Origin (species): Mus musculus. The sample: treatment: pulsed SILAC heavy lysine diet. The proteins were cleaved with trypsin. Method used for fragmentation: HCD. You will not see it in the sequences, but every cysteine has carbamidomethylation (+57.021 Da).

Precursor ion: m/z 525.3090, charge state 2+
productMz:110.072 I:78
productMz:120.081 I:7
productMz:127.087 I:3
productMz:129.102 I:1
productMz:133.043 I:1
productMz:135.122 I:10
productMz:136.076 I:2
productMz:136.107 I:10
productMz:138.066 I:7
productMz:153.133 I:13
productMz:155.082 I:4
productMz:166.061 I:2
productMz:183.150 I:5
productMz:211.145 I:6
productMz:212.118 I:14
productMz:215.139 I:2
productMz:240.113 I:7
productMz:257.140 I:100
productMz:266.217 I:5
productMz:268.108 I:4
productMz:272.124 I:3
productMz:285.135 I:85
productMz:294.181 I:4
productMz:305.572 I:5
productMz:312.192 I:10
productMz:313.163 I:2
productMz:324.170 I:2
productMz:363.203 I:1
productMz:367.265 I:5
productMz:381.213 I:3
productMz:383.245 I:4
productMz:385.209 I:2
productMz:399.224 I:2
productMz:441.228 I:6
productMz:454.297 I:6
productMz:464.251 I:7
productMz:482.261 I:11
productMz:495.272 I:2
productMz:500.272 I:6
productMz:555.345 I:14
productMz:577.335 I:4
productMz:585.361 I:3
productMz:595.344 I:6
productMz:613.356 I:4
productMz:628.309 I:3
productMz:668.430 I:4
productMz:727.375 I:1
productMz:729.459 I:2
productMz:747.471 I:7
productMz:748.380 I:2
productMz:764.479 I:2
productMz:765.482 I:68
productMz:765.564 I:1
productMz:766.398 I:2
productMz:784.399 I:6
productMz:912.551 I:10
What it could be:
1) HFPLTSTLK[+6.0201] | 99%
Modified residues: a heavy SILAC label on K9; Monoisotopic mass: 1048.6013 Da; Intensity explained: 80%; Bond coverage: 8 of 8; Source protein: Chitinase-like protein 3 (Chil3, O35744); Location: 376-384; Protein's organism: Mus musculus; Measured neutral mass: 1048.603 Da; Order not fixed by the main ion series: none
Fragment assignments:
Imm-H 110.072
Imm-F 120.081
y1-H2O 135.122
y1-NH3 136.107
y1 153.133
int. PL-CO 183.150
int. PL 211.145
int. LT 215.139
a2 257.140
y2 266.217
b2 285.135
int. PLT-H2O 294.181
int. PLT 312.192
y3 367.265
y7++ 383.245
int. PLTS 399.224
y4 454.297
b4 495.272
int. PLTST 500.272
y5 555.345
int. PLTSTL 613.356
y6 668.430
y7-H2O 747.471
y7 765.482
b7 784.399
y8 912.551